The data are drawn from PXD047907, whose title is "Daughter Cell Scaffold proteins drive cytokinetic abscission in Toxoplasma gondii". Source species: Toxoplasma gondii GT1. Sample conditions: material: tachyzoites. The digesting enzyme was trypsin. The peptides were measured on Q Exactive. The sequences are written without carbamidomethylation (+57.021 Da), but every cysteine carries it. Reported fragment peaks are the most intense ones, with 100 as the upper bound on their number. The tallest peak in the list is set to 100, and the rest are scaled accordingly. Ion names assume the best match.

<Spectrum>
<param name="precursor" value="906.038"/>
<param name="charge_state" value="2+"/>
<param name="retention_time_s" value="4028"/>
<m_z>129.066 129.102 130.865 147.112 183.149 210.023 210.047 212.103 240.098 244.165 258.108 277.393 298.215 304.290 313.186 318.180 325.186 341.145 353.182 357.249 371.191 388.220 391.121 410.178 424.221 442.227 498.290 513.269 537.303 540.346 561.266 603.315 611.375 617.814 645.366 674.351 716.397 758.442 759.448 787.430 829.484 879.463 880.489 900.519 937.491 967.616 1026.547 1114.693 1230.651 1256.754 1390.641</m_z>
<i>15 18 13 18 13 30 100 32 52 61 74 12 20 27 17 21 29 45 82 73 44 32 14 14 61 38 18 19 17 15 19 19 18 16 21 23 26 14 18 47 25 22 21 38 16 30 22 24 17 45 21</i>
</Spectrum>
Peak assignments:
147.112 → y1+
244.165 → y2+
357.249 → y3+
967.616 → y9+
1114.693 → y10+
1256.754 → y12+
258.108 → b2+
371.191 → b3+
442.227 → b4+
129.102 → y1-H2O+
240.098 → b2-H2O+
353.182 → b3-H2O+
424.221 → b4-H2O+
537.303 → b5-H2O+
313.186 → int. QLA
Top hit: EQLAIAAFAEALLIIPK (confidence 99%)
Modifications: none
Formula: C86H143N19O23
Theoretical neutral mass: 1810.0604 Da
Share of listed intensity explained: 43%
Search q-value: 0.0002
Protein: T-complex protein 1 subunit alpha (TGGT1_229990, A0A125YJ01)
Observed mass: 1810.061 Da
Residues the ladder does not order: E1-Q2, A9-I14